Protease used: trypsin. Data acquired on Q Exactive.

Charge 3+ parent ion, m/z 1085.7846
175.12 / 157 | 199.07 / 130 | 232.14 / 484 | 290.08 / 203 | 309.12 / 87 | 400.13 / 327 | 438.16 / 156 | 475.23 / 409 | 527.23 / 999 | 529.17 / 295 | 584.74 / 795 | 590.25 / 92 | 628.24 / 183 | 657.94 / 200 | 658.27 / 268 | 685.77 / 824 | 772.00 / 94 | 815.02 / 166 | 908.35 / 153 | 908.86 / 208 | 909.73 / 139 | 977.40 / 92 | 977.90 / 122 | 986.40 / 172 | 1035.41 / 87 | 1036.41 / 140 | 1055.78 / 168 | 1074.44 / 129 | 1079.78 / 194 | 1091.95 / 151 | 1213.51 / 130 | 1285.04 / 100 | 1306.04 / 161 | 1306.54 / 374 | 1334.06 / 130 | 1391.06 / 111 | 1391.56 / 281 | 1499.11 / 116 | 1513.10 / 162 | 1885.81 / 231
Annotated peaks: 527.23 -> y8^2, 685.77 -> y11^2, 584.74 -> y9^2, 232.14 -> y2, 475.23 -> y4, 1306.54 -> y22-17^2+i, 400.13 -> b3, 529.17 -> b4, 1391.56 -> b23^2+i, 1885.81 -> b16, 908.86 -> y15^2+i, 290.08 -> C[Carbamidomethyl]E internal, 1079.78 -> p-18^3, 628.24 -> b5, 986.40 -> y16^2, 1306.04 -> y22-17^2, 175.12 -> y1, 908.35 -> y15^2, 1091.95 -> y18-17^2, 977.90 -> y16-18^2+i, 1391.06 -> b23^2, 977.40 -> y16-18^2, 590.25 -> y5, 1035.41 -> y17-17^2
Candidates:
1. [Gln->pyro-Glu]-QQC[Carbamidomethyl]EVGEELIDRWGSDSDDC[Carbamidomethyl]FRDNEGR (prob. 90%)
Modified residues: cyclisation to pyroglutamate on the N-terminus, carbamidomethylation on C3 and carbamidomethylation on C20; Formula: C131H195N41O53S2; Precursor error: +1.7 ppm; Observed mass: 3254.332 Da